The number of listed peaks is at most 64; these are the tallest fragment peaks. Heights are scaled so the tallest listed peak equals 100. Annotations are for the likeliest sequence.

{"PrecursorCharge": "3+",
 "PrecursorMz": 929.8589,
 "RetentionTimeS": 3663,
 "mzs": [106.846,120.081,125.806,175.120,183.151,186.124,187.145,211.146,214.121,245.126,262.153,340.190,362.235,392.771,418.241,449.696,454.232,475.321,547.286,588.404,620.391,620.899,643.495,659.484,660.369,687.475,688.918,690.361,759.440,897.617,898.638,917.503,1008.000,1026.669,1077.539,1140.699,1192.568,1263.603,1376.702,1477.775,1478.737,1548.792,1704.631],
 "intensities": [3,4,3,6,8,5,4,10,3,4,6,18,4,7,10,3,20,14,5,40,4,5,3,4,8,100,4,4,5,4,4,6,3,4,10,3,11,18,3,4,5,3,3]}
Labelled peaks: y1 +R = 175.120 | y2 +S = 262.153 | y4 +GV = 418.241 | y5 +E = 547.286 | y6 +I = 660.369 | y7 +V = 759.440 | y9 +AS = 917.503 | y10 +C(+57.02) = 1077.539 | y11 +D = 1192.568 | y12 +A = 1263.603 | y13 +I = 1376.702 | y15 +AT = 1548.792 | b1 +(+304.21)-G = 362.235 | b2 +L = 475.321 | b3 +I = 588.404 | b4 +V = 687.475 | b6 +PL = 897.617 | b7 +E = 1026.669 | b8 +N = 1140.699 | y2-NH3 = 245.126 | a4 = 659.484 | internal PL-CO = 183.151 | internal NV-CO = 186.124 | internal PL = 211.146 | internal NV = 214.121 | internal PLE = 340.190 | internal PLEN = 454.232
Likeliest peptide: (+304.21)-GLIVPLENVATIADC(+57.02)ASVIEGVSR (0.90)
Modifications: a TMTpro tag on the N-terminus and carbamidomethylation on C15 | Elemental formula: C115[13C]7H208N30[15N]2O39S | Explained intensity: 84% | Cleavages seen: 19 of 23 | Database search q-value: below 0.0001 | Species: Mus musculus | Measured neutral mass: 2786.555 Da

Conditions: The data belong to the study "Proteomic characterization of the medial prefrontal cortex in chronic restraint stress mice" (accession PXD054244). Sample species: Mus musculus. Sample conditions: material: medial prefrontal cortex. Digestion enzyme: trypsin. Run on Orbitrap Fusion Lumos.